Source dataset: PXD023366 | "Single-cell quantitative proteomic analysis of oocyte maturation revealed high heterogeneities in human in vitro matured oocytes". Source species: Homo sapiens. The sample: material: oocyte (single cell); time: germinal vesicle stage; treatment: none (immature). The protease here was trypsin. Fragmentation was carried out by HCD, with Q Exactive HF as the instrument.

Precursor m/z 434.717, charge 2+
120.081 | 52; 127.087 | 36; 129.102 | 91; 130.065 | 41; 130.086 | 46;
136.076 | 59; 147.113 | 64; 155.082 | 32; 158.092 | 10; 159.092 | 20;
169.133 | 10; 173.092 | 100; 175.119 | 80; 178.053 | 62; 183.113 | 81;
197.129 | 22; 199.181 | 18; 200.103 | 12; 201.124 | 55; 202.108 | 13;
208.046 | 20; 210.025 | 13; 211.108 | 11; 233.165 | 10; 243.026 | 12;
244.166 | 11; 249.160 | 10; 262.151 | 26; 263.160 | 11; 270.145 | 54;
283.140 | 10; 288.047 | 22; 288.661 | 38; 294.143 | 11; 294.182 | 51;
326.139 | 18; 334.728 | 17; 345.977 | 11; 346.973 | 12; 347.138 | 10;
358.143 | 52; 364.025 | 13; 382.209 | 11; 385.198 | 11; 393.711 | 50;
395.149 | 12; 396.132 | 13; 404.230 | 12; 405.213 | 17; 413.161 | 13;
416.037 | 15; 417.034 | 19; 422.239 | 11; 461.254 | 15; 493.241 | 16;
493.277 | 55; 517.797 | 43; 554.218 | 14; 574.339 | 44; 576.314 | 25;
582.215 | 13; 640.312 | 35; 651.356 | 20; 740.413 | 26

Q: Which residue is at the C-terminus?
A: K, that is, lysine.

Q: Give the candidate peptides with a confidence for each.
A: EVM(ox)AQFK
Probability correct: 99%
Alternatives: -

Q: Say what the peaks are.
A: 147.11 -> y1 | 294.18 -> y2 | 422.24 -> y3 | 493.28 -> y4 | 640.31 -> y5 | 129.10 -> y1-H2O | 130.09 -> y1-NH3 | 404.23 -> y3-H2O | 405.21 -> y3-NH3 | 576.31 -> y5-CH4SO | 211.11 -> b2-H2O | 358.14 -> b3-H2O | 201.12 -> a2 | 347.14 -> M(ox)AQ internal | 120.08 -> imm(F)

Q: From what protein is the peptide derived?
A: NACHT, LRR and PYD domains-containing protein 2 (NLRP2, Q9NX02), residues 620 to 626.